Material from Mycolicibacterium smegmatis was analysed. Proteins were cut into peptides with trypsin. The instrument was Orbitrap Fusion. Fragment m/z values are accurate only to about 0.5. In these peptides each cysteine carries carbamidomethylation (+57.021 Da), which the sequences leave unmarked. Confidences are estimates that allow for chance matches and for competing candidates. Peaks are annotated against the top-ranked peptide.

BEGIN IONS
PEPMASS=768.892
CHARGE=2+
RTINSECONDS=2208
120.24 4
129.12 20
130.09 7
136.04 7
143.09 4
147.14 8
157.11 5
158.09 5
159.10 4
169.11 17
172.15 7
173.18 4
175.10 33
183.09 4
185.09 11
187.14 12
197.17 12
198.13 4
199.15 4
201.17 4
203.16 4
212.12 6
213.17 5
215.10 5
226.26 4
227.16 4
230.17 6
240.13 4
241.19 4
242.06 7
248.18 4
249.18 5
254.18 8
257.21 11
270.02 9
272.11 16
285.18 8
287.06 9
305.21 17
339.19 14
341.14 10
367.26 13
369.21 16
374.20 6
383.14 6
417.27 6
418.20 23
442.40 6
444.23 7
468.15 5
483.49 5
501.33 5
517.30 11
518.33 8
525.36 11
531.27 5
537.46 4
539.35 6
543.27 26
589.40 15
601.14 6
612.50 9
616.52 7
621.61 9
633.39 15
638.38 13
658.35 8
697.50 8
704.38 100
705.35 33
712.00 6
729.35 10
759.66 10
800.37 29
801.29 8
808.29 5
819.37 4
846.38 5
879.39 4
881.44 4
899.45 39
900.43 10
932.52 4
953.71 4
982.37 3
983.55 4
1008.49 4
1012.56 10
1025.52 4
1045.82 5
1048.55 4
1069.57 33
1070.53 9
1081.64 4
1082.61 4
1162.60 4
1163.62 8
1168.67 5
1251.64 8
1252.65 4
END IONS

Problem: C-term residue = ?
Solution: Arginine, written R.

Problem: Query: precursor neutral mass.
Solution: M = (m/z − 1.00728) × 2 = 1535.769 Da.

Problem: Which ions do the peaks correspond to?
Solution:
175.10	y1+
543.27	y5+
658.35	y6+
729.35	y7+
800.37	y8+
899.45	y9+
1012.56	y10+
1069.57	y11+
1168.67	y12+
633.39	y13++
272.11	b3+
369.21	b4+
525.36	b6+
638.38	b7+
881.44	y9-H2O+
254.18	b3-H2O+
129.12	a2+
341.14	a4+
801.29	y8+ M+1
900.43	y9+ M+1
1070.53	y11+ M+1

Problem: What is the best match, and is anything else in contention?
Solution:
1. VGDPVGIVAADGSSHR 0.99

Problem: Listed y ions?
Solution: y1, y5, y6, y7, y8, y9, y10, y11, y12 and y13.

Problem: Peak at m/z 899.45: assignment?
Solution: What appears at m/z 899.45 is y9+, namely the last 9 residues (VAADGSSHR), charge 1+.

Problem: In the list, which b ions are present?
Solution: b3, b4, b6 and b7.

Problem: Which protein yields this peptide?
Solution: Conserved hypothetical proline rich protein (MSMEI_4248, I7GDB0), residues 63 to 78.